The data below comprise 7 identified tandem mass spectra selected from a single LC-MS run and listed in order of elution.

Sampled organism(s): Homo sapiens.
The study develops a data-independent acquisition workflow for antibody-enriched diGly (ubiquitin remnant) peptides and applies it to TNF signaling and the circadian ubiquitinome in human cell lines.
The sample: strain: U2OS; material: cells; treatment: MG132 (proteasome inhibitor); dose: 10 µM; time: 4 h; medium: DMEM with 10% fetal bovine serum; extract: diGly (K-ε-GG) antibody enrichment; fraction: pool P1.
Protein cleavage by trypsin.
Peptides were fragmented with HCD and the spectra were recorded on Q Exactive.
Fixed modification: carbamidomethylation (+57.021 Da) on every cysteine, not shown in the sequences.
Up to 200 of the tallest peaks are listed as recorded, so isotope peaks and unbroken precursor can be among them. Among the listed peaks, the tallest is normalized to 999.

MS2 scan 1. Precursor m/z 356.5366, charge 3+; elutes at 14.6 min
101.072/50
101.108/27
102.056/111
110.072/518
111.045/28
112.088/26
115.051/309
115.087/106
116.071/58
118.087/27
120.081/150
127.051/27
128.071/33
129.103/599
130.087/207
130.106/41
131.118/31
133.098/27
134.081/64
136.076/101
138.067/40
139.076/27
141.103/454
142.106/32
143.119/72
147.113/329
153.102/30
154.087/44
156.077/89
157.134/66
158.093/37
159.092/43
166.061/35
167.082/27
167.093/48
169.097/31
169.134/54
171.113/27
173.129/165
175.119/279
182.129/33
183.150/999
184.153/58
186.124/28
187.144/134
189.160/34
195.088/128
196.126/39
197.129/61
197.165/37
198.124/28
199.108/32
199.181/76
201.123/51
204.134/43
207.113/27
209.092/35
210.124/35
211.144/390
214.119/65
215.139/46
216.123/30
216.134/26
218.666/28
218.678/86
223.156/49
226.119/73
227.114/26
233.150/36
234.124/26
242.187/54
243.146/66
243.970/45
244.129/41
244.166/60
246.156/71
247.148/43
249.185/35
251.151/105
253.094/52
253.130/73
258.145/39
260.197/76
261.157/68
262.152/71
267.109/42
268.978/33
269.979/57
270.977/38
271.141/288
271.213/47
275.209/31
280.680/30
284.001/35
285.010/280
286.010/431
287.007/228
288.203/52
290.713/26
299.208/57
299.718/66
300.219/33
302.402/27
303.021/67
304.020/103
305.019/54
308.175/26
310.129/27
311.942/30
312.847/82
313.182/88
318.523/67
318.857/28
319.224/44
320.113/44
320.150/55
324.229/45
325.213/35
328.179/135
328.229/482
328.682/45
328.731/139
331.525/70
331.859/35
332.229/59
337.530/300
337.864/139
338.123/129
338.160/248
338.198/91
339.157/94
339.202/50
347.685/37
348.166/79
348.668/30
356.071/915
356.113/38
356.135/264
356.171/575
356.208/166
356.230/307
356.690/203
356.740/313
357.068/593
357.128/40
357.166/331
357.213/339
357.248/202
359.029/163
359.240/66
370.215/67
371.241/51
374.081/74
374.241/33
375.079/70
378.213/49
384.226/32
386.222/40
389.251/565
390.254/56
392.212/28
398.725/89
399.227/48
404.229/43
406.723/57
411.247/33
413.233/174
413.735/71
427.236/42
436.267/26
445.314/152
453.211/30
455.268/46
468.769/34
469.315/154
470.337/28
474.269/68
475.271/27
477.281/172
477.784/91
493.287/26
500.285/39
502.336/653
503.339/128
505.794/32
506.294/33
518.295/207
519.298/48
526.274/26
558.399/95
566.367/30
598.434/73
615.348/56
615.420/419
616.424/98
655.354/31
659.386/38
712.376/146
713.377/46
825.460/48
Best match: K(gg)LGHETLR 99%
Precursor error: -0.3 ppm | Neutral mass: 1066.588 Da | Order not fixed by the main ion series: none
Labelled peaks: y1 at 175.119 | y2 at 288.203 | y3 at 389.251 | y4 at 518.295 | y5 at 655.354 | y5++ at 328.179 | y6 at 712.376 | y7 at 825.460 | y7++ at 413.233 | y1-NH3 at 158.093 | y3-H2O at 371.241 | y3-H2O++ at 186.124 | y4-H2O at 500.285 | y6-H2O++ at 347.685 | y7-H2O++ at 404.229 | b3-H2O++ at 198.124 | immonium E at 102.056 | immonium H at 110.072 | immonium R-NH3 at 112.088 | y5++ M+1 at 328.682 | y3 M+1 at 390.254 | y7++ M+1 at 413.735 | y4 M+1 at 519.298 | y6 M+1 at 713.377

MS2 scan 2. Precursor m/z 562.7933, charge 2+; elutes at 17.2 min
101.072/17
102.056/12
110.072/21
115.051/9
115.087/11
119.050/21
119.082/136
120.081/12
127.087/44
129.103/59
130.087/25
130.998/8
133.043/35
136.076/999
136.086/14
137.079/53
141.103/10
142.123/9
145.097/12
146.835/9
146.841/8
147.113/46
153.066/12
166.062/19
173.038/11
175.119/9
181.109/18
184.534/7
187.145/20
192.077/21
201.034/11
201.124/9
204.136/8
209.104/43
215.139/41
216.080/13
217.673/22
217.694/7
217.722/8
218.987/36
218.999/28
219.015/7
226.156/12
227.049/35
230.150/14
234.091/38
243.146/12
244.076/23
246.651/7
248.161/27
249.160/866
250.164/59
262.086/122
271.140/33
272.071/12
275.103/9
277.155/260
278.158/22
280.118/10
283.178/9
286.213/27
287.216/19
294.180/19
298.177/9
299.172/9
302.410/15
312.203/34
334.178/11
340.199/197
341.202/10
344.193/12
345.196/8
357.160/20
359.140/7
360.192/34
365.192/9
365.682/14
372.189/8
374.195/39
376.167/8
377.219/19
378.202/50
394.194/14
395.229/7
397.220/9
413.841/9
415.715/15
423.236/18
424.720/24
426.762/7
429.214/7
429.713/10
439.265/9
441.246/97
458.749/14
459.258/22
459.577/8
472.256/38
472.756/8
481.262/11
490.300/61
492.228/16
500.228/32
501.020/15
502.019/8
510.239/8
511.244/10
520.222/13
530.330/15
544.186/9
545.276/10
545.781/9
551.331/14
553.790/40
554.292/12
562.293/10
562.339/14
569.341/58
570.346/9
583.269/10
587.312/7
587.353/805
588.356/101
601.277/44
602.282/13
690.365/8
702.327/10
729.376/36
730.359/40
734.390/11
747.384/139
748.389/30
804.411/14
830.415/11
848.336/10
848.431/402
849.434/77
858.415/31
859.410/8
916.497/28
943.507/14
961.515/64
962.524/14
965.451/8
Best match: YLTCPK(gg)TK 99%
Precursor error: +2.2 ppm | Neutral mass: 1123.572 Da | Order not fixed by the main ion series: none
Labelled peaks: y1 at 147.113 | y2 at 248.161 | y3 at 490.300 | y4 at 587.353 | y4++ at 294.180 | y5 at 747.384 | y5++ at 374.195 | y6 at 848.431 | y6++ at 424.720 | y7 at 961.515 | y7++ at 481.262 | b2 at 277.155 | b3 at 378.202 | y1-H2O at 129.103 | y1-NH3 at 130.087 | y2-H2O at 230.150 | y4-H2O at 569.341 | y5-H2O at 729.376 | y5-NH3 at 730.359 | y5-H2O++ at 365.192 | y5-NH3++ at 365.682 | y6-H2O at 830.415 | y6-H2O++ at 415.715 | y7-H2O at 943.507 | y7-H2O++ at 472.256 | b3-H2O at 360.192 | b4-H2O at 520.222 | a2 at 249.160 | parent-H2O++ at 553.790 | internal LT-CO at 187.145 | internal LT at 215.139 | internal TC-CO at 234.091 | internal TC-H2O at 244.076 | internal TC at 262.086 | internal PK(gg)-CO at 312.203 | internal PK(gg) at 340.199 | internal K(gg)T at 344.193 | internal TCP at 359.140 | internal PK(gg)T-H2O at 423.236 | internal PK(gg)T at 441.246 | internal CPK(gg) at 500.228 | internal TCPK(gg) at 601.277 | immonium C(cam) at 133.043 | immonium Y at 136.076 | immonium Y M+1 at 137.079 | a2 M+1 at 250.164 | b2 M+1 at 278.158 | internal PK(gg) M+1 at 341.202 | y7-H2O++ M+1 at 472.756 | parent-H2O++ M+1 at 554.292 | y4-H2O M+1 at 570.346 | y4 M+1 at 588.356 | internal TCPK(gg) M+1 at 602.282 | y5 M+1 at 748.389 | y6 M+1 at 849.434 | y7 M+1 at 962.524

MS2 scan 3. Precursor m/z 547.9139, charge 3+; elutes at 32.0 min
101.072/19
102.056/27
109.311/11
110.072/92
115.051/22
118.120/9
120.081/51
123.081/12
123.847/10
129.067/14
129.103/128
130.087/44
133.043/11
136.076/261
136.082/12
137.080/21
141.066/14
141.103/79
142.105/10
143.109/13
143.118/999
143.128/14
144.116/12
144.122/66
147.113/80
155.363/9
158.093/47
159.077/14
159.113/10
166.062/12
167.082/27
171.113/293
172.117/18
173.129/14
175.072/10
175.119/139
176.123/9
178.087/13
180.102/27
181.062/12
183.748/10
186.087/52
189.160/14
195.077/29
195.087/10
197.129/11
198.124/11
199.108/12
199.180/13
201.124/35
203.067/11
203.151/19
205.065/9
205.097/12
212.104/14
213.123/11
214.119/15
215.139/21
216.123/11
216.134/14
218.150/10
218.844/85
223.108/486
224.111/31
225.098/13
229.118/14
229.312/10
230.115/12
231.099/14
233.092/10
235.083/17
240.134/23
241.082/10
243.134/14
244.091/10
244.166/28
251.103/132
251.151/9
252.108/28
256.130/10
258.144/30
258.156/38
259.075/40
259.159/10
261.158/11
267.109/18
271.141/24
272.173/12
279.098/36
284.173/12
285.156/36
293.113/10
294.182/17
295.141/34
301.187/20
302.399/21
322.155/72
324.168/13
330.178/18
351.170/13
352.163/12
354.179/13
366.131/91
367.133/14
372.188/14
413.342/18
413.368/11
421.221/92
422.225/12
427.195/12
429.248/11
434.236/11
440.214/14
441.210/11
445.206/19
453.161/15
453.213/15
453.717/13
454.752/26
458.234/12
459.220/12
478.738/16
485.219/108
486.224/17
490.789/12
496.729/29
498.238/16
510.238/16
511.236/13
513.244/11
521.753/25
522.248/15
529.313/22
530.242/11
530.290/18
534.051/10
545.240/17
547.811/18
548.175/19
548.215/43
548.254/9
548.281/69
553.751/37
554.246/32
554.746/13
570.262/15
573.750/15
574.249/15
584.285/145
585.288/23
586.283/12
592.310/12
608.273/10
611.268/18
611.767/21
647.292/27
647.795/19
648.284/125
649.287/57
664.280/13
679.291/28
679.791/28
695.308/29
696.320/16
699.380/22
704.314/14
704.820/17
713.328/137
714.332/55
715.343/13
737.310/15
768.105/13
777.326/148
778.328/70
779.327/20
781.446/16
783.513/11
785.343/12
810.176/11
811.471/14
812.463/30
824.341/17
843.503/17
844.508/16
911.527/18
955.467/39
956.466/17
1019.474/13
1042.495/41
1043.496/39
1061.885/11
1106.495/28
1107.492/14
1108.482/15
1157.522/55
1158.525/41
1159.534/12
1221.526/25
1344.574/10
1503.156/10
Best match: AVSYDSK(gg)EYYM(ox)R 99%
Precursor error: +3.5 ppm | Neutral mass: 1640.720 Da | Order not fixed by the main ion series: A1-V2
Labelled peaks: y1 at 175.119 | y2 at 322.155 | y3 at 485.219 | y4 at 648.284 | y5 at 777.326 | y6 at 1019.474 | y6++ at 510.238 | y7 at 1106.495 | y7++ at 553.751 | y8 at 1221.526 | y8++ at 611.268 | b2 at 171.113 | b3 at 258.144 | b9 at 1157.522 | y1-NH3 at 158.093 | y2-CH4SO at 258.156 | y3-CH4SO at 421.221 | y4-CH4SO at 584.285 | y5-CH4SO at 713.328 | y6-CH4SO at 955.467 | y7-CH4SO at 1042.495 | y7-CH4SO++ at 521.753 | y7-NH3++ at 545.240 | b3-H2O at 240.134 | b9-H2O++ at 570.262 | a2 at 143.118 | internal DS-CO at 175.072 | internal DS at 203.067 | internal SY-CO at 223.108 | internal SY-H2O at 233.092 | internal SY at 251.103 | internal YD at 279.098 | internal EY at 293.113 | internal SK(gg) at 330.178 | internal K(gg)E-H2O at 354.179 | internal SYD at 366.131 | internal K(gg)E at 372.188 | internal DSK(gg)-H2O at 427.195 | internal SK(gg)E-H2O at 441.210 | internal DSK(gg) at 445.206 | internal SYDS at 453.161 | internal SK(gg)E at 459.220 | internal DSK(gg)E at 574.249 | internal YDSK(gg) at 608.273 | immonium E at 102.056 | immonium Y at 136.076 | immonium Y M+1 at 137.080 | a2 M+1 at 144.122 | b2 M+1 at 172.117 | y1 M+1 at 176.123 | internal SY-CO M+1 at 224.111 | internal SY M+1 at 252.108 | y2-CH4SO M+1 at 259.159 | internal SYD M+1 at 367.133 | y3-CH4SO M+1 at 422.225 | y3 M+1 at 486.224 | y4-CH4SO M+1 at 585.288 | y8++ M+1 at 611.767 | y4 M+1 at 649.287 | y5-CH4SO M+1 at 714.332 | y5 M+1 at 778.328 | y5 M+2 at 779.327 | y6-CH4SO M+1 at 956.466 | y7-CH4SO M+1 at 1043.496 | y7 M+1 at 1107.492 | b9 M+1 at 1158.525 | b9 M+2 at 1159.534

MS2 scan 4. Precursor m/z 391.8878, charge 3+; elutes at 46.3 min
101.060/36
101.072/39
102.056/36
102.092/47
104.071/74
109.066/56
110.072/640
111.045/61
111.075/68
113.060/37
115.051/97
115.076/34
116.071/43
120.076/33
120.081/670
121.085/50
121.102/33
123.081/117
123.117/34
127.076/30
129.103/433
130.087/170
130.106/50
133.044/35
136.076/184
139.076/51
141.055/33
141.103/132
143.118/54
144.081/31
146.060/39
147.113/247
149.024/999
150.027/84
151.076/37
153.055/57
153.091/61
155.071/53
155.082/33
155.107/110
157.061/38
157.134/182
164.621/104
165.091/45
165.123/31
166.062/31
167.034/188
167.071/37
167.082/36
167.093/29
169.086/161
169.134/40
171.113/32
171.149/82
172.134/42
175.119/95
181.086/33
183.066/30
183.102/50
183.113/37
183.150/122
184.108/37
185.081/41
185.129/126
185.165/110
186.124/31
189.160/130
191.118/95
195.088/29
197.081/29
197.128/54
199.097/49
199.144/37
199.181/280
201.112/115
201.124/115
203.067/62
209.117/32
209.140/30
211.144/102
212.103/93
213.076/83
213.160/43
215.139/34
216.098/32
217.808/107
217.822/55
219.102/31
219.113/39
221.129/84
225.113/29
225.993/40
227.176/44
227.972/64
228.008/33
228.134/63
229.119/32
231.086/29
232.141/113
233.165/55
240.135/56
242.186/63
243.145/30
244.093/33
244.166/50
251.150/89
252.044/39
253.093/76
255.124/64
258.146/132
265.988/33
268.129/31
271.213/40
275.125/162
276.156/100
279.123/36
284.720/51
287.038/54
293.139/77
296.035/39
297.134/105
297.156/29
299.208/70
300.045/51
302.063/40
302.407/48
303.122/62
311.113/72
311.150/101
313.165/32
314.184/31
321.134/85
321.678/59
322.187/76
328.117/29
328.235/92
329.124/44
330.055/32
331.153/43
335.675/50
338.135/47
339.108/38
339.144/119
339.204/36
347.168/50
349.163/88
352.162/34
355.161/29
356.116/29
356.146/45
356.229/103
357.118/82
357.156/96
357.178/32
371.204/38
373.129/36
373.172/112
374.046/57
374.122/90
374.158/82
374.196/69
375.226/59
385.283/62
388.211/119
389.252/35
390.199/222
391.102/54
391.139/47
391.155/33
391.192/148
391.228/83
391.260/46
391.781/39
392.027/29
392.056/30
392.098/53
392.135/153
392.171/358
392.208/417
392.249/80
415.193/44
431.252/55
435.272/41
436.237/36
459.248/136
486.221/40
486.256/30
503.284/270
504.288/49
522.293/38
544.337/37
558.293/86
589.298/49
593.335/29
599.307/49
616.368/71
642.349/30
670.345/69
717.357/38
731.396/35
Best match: K(gg)LSDILNEK 90%
Precursor error: +1.2 ppm | Neutral mass: 1172.642 Da | Order not fixed by the main ion series: K1-L2
Labelled peaks: y1 at 147.113 | y2 at 276.156 | y3 at 390.199 | y4 at 503.284 | y5 at 616.368 | y6 at 731.396 | b2 at 356.229 | b4 at 558.293 | y1-H2O at 129.103 | y1-NH3 at 130.087 | y2-H2O at 258.146 | y3-NH3 at 373.172 | y4-NH3 at 486.256 | b2-NH3 at 339.204 | a2 at 328.235 | immonium E at 102.056 | y1-H2O M+1 at 130.106 | y4 M+1 at 504.288

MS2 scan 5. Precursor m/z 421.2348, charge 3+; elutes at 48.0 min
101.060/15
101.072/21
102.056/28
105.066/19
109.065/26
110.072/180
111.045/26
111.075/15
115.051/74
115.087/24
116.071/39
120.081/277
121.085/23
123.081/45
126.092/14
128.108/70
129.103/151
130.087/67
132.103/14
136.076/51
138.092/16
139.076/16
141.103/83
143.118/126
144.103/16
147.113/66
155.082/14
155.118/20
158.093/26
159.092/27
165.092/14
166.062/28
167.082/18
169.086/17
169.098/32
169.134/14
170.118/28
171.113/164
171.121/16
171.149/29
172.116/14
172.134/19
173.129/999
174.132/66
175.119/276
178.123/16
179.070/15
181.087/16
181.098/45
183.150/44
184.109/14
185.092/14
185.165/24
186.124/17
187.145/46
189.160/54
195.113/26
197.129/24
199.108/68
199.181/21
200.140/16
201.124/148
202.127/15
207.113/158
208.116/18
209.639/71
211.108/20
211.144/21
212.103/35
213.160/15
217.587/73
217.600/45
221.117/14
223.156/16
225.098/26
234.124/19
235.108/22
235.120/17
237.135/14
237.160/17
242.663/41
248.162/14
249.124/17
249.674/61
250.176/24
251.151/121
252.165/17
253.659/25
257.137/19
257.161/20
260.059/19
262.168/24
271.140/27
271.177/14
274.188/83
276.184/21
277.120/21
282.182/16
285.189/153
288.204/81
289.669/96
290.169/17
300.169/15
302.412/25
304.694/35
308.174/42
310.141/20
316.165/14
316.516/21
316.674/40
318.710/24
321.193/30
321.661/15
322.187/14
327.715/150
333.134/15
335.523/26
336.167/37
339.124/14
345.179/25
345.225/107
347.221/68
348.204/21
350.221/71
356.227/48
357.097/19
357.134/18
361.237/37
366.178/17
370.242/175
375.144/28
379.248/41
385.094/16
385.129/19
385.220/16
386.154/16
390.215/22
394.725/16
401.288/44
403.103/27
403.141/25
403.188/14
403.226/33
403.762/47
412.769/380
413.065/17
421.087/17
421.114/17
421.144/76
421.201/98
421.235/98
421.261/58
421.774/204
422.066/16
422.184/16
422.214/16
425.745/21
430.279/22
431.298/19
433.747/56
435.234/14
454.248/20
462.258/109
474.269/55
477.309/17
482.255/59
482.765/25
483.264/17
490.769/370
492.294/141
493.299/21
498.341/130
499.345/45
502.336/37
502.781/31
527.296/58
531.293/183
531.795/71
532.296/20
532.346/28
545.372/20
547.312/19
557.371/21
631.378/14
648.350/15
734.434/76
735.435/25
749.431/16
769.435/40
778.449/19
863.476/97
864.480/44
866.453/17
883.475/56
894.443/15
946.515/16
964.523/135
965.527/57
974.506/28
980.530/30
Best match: SIPTEK(gg)FAVR 99%
Precursor error: -0.1 ppm | Neutral mass: 1260.683 Da | Order not fixed by the main ion series: S1-I2
Labelled peaks: y1 at 175.119 | y2 at 274.188 | y3 at 345.225 | y4 at 492.294 | y5 at 734.434 | y6 at 863.476 | y7 at 964.523 | y7++ at 482.765 | y8++ at 531.293 | b2 at 201.124 | y1-NH3 at 158.093 | y2-NH3 at 257.161 | y7-H2O at 946.515 | a2 at 173.129 | parent+++ at 421.235 | immonium E at 102.056 | immonium F at 120.081 | immonium F M+1 at 121.085 | a2 M+1 at 174.132 | b2 M+1 at 202.127 | y7++ M+1 at 483.264 | y4 M+1 at 493.299 | y8++ M+1 at 531.795 | y8++ M+2 at 532.296 | y5 M+1 at 735.435 | y6 M+1 at 864.480 | y7 M+1 at 965.527

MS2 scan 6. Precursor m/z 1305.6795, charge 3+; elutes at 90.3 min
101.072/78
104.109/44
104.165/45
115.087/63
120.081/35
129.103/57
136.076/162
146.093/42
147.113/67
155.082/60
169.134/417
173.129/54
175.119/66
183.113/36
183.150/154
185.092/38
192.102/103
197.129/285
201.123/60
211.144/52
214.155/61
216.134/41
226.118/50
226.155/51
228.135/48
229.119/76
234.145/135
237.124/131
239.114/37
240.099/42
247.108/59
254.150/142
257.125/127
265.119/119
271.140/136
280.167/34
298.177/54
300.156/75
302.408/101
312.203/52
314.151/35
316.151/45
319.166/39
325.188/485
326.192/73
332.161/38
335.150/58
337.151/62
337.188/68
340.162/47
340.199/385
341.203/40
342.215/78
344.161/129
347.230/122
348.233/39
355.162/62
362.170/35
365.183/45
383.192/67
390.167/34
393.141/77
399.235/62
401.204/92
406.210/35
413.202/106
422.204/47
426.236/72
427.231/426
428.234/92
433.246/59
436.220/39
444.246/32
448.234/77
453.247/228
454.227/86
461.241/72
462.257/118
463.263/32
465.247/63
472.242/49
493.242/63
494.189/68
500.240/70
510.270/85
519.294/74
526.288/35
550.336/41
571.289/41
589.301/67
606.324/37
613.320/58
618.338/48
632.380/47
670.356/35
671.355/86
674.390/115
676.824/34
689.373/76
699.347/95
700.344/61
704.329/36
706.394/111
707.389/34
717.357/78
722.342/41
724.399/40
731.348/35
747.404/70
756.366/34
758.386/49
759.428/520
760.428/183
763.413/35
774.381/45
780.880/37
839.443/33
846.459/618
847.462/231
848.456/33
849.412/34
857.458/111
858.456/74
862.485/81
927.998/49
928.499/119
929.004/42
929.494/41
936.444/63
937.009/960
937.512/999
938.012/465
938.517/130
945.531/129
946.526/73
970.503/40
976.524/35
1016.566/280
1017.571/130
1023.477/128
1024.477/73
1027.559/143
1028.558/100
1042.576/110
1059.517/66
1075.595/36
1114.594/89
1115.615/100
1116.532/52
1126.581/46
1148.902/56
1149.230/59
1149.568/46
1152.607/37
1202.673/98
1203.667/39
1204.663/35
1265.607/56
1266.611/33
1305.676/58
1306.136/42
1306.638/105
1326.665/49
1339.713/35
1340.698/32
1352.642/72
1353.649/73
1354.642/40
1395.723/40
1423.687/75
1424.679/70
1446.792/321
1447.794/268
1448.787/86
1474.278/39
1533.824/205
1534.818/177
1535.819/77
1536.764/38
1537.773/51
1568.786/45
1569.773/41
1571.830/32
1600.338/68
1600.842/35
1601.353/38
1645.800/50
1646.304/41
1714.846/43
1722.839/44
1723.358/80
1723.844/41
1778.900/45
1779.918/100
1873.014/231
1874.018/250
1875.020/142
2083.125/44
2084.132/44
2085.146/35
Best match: YTPVQQGPVGVNVTYGGDPIPK(gg)SPFSVAVSPSLDLSK 90%
Precursor error: +1.7 ppm | Neutral mass: 3914.017 Da | Order not fixed by the main ion series: Y1-T2, P8-V9, G10-V13, T14-I20, P21-K22, P24-F25, S26-V27, P31-L33
Labelled peaks: y1 at 147.113 | y2 at 234.145 | y3 at 347.230 | y4 at 462.257 | y7 at 759.428 | y8 at 846.459 | y9 at 945.531 | y10 at 1016.566 | y12 at 1202.673 | y14 at 1446.792 | y15 at 1533.824 | y17 at 1873.014 | y17++ at 937.009 | b2 at 265.119 | b3 at 362.170 | b4 at 461.241 | b5 at 589.301 | b6 at 717.357 | b7 at 774.381 | b9 at 970.503 | b13 at 1339.713 | y1-H2O at 129.103 | y2-H2O at 216.134 | y4-H2O at 444.246 | y9-NH3 at 928.499 | y17-H2O++ at 927.998 | b2-H2O at 247.108 | b3-H2O at 344.161 | b5-H2O at 571.289 | b6-H2O at 699.347 | b7-H2O at 756.366 | a2 at 237.124 | a4 at 433.246 | parent+++ at 1305.676 | internal GPV at 254.150 | internal GVN at 271.140 | internal TPV-H2O at 280.167 | internal TPV at 298.177 | internal SPF-H2O at 314.151 | internal SLD at 316.151 | internal PVQ at 325.188 | internal SPF at 332.161 | internal GDPI at 383.192 | internal YGGD at 393.141 | internal PSLD at 413.202 | internal TPVQ at 426.236 | internal PK(gg)S at 427.231 | internal PVQQ at 453.247 | internal PVQQG at 510.270 | internal PSLDL at 526.288 | internal PIPK(gg) at 550.336 | internal PSLDLS at 613.320 | internal PK(gg)SPF at 671.355 | internal PK(gg)SPFS at 758.386 | immonium Q at 101.072 | immonium F at 120.081 | immonium Y at 136.076 | internal PVQ M+1 at 326.192 | y3 M+1 at 348.233 | internal PK(gg)S M+1 at 428.234 | y4 M+1 at 463.263 | b6-H2O M+1 at 700.344 | y7 M+1 at 760.428 | y8 M+1 at 847.462 | y17++ M+1 at 937.512 | y17++ M+2 at 938.012 | y17++ M+3 at 938.517 | y9 M+1 at 946.526 | y10 M+1 at 1017.571 | y12 M+1 at 1203.667 | y12 M+2 at 1204.663 | y14 M+1 at 1447.794 | y14 M+2 at 1448.787 | y15 M+1 at 1534.818 | y15 M+2 at 1535.819 | y17 M+1 at 1874.018 | y17 M+2 at 1875.020

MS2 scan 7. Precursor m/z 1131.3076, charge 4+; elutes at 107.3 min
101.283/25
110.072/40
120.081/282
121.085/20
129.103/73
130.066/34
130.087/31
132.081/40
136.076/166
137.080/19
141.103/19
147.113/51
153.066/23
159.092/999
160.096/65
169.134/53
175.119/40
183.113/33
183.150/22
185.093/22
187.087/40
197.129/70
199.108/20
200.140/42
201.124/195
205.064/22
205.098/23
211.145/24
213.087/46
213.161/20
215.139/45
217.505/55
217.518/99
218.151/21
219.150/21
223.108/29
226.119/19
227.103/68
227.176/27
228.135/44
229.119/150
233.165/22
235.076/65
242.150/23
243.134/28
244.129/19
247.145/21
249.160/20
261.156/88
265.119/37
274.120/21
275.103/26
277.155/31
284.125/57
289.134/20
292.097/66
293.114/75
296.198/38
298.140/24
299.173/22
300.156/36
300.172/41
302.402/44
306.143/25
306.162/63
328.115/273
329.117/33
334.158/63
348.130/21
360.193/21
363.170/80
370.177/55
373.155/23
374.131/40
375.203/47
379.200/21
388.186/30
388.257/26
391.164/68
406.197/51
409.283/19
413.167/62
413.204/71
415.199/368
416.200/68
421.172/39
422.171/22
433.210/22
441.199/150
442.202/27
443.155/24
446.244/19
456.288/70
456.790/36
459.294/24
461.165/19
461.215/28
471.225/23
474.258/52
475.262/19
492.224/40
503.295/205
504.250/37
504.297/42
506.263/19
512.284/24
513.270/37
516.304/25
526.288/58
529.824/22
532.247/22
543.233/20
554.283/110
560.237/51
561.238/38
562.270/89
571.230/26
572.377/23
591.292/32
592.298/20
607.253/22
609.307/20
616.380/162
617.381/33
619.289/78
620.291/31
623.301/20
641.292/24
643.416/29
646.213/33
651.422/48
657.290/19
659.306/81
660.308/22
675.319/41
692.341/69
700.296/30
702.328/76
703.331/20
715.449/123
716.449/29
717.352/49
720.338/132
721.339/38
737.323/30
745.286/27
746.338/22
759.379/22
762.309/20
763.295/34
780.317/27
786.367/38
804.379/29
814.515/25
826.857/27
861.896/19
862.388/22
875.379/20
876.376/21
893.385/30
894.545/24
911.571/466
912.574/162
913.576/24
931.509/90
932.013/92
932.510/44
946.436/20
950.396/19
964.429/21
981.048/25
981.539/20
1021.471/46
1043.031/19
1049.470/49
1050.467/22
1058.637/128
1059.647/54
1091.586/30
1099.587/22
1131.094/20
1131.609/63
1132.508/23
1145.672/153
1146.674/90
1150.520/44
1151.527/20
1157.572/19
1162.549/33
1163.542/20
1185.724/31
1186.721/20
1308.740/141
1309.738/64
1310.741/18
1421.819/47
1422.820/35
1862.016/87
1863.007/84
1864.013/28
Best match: DIWFGTPEGEFVSM(ox)GVISDGNSYGVPDDLLYSFPVVIK(gg)NK 90%
Precursor error: +6.3 ppm | Neutral mass: 4521.201 Da | Order not fixed by the main ion series: D1-I2, P7-E8, G9-G24, P26-L29
Labelled peaks: y1 at 147.113 | y2 at 261.156 | y3 at 503.295 | y4 at 616.380 | y5 at 715.449 | y6 at 814.515 | y7 at 911.571 | y7++ at 456.288 | y8 at 1058.637 | y8++ at 529.824 | y9 at 1145.672 | y10 at 1308.740 | y11 at 1421.819 | y15 at 1862.016 | y15++ at 931.509 | y16++ at 981.048 | b2 at 229.119 | b3 at 415.199 | b4 at 562.270 | b5 at 619.289 | b6 at 720.338 | b8 at 946.436 | y1-H2O at 129.103 | y1-NH3 at 130.087 | y2-NH3 at 244.129 | y7-NH3 at 894.545 | b6-H2O at 702.328 | a2 at 201.124 | a5 at 591.292 | a6 at 692.341 | internal VP-CO at 169.134 | internal PD-CO at 185.093 | internal VP at 197.129 | internal TP at 199.108 | internal M(ox)G at 205.064 | internal FG at 205.098 | internal PD at 213.087 | internal VI at 213.161 | internal FV-CO at 219.150 | internal PE at 227.103 | internal LL at 227.176 | internal SM(ox) at 235.076 | internal FV at 247.145 | internal LY-CO at 249.160 | internal LY at 277.155 | internal PEG at 284.125 | internal SM(ox)G at 292.097 | internal PVV at 296.198 | internal IW at 300.172 | internal FGT at 306.143 | internal WF-CO at 306.162 | internal PDD at 328.115 | internal WF at 334.158 | internal SDGN at 374.131 | internal VSM(ox)G at 391.164 | internal PVVI at 409.283 | internal PEGE at 413.167 | internal GNSY at 422.171 | internal GEFV at 433.210 | internal PDDL at 441.199 | internal WFGT at 492.224 | internal PDDLL at 554.283 | internal PEGEF at 560.237 | internal PVVIK(gg) at 651.422 | internal PEGEFV at 659.306 | internal PDDLLY at 717.352 | immonium F at 120.081 | immonium Y at 136.076 | immonium W at 159.092 | immonium F M+1 at 121.085 | immonium Y M+1 at 137.080 | immonium W M+1 at 160.096 | internal PDD M+1 at 329.117 | b3 M+1 at 416.200 | internal PDDL M+1 at 442.202 | y7++ M+1 at 456.790 | y3 M+1 at 504.297 | internal PEGEF M+1 at 561.238 | a5 M+1 at 592.298 | y4 M+1 at 617.381 | b5 M+1 at 620.291 | internal PEGEFV M+1 at 660.308 | b6-H2O M+1 at 703.331 | y5 M+1 at 716.449 | b6 M+1 at 721.339 | y7 M+1 at 912.574 | y7 M+2 at 913.576 | y15++ M+1 at 932.013 | y15++ M+2 at 932.510 | y8 M+1 at 1059.647 | y9 M+1 at 1146.674 | y10 M+1 at 1309.738 | y10 M+2 at 1310.741 | y11 M+1 at 1422.820 | y15 M+1 at 1863.007 | y15 M+2 at 1864.013